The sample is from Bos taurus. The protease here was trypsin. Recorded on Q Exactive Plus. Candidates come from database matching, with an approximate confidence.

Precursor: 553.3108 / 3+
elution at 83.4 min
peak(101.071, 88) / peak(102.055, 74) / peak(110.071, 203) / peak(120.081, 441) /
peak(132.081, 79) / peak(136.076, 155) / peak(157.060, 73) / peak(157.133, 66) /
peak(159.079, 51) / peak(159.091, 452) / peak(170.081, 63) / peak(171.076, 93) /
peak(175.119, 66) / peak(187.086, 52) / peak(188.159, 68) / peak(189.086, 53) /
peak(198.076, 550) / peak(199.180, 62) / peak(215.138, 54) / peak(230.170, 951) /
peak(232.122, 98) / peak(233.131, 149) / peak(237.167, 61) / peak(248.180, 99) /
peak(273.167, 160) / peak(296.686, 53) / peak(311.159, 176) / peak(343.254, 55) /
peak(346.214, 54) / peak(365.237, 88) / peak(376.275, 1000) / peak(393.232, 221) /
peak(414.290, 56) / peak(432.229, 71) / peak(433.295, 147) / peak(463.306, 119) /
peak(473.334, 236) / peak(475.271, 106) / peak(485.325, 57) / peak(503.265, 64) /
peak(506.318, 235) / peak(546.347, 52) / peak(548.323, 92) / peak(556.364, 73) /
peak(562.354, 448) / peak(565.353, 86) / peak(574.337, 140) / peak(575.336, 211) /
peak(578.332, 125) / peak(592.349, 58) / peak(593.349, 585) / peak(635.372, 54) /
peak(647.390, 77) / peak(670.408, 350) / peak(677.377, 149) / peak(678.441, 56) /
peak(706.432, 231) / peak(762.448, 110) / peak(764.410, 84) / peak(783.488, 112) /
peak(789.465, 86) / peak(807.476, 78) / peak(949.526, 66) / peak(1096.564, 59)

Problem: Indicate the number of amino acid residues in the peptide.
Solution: 10 residues in total.

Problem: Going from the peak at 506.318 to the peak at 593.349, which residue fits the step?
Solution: The spacing comes out at 87.031. That corresponds to serine (S), residue mass 87.032.

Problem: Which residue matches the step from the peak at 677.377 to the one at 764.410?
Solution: For a gap of 87.033, the match is serine (S), with residue mass 87.032.

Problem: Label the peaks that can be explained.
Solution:
376.275	y1+
230.170	tag ion
593.349	b3+
159.091	imm W
562.354	y2+
506.318	b2+
706.432	b4+
393.232	b1+
575.336	b3-H2O+
273.167	y2-NH3++
136.076	imm Y
677.377	y3+
171.076	TS-H2O internal
365.237	a1+
565.353	a3+
789.465	b5-H2O+
764.410	y4+
807.476	b5+
1096.564	b8+
678.441	a4+
215.138	LT internal
189.086	TS internal

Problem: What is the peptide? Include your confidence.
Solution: (tmt)-YLSLTSSDWK(tmt)
Conf.: firm, 99%